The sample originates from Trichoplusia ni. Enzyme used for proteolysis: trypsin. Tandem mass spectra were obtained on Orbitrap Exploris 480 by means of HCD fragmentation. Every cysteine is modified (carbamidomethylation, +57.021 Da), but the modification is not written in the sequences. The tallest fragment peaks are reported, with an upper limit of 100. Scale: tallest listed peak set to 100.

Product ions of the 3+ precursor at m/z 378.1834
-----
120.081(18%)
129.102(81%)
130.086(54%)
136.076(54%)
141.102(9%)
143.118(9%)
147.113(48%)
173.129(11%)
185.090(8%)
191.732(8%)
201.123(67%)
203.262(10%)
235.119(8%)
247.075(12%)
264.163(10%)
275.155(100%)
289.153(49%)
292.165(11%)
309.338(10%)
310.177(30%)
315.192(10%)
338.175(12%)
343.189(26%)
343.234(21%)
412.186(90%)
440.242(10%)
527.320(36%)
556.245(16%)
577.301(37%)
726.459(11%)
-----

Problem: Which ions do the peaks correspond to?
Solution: 147.113 -> y1, 310.177 -> y2, 556.245 -> y4, 343.189 -> b2, 440.242 -> b3, 577.301 -> b4, 289.153 -> b4^2+, 412.186 -> b6^2+, 129.102 -> y1-H2O, 130.086 -> y1-NH3, 292.165 -> y2-H2O, 315.192 -> a2, 235.119 -> int. PH, 247.075 -> int. MD, 136.076 -> imm Y

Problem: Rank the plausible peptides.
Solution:
* RWPHMDYK - 99%

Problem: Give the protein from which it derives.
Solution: LOW QUALITY PROTEIN: baculoviral IAP repeat-containing protein 6-like (LOC113492500, A0A7E5VBV7), residues 236 to 243.

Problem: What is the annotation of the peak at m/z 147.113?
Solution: For m/z 147.113, the assignment is y1: the last residue (K), charge 1+.

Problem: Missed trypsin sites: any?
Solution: 1 found, after R1.

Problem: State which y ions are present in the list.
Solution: y1, y2 and y4.